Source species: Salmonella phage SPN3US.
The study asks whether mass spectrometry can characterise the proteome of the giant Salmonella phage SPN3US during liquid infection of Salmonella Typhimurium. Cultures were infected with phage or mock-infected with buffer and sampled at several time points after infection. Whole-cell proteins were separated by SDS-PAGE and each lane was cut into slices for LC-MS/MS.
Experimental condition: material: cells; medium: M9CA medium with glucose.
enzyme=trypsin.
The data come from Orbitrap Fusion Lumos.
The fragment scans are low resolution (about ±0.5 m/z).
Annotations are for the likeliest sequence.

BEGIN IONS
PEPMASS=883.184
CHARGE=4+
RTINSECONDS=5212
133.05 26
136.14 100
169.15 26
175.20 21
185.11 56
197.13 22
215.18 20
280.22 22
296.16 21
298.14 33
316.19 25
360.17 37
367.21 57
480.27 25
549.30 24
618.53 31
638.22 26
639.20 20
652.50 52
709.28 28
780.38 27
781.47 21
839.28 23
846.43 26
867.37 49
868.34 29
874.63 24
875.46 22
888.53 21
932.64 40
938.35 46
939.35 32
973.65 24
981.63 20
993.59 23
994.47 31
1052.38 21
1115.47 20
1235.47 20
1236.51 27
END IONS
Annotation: 136.14 -> Y immonium; 175.20 -> y1+; 197.13 -> b2-NH3+; 215.18 -> y2-NH3+; 360.17 -> y3+; 618.53 -> y12++; 638.22 -> y5+; 709.28 -> y6+; 780.38 -> y7+; 867.37 -> y8+; 868.34 -> y8+ M+1; 874.63 -> b16++; 938.35 -> y9+; 939.35 -> y9+ M+1; 981.63 -> b18++; 1235.47 -> y12+
Call: VNSM[+15.9949]YQTALPHVYAVGDVIGYPSLASAAYDQGR
Reliability: very likely
Could also be: none found
Modifications: oxidation on M4 | Theoretical neutral mass: 3528.6984 Da | Observed mass: 3528.707 Da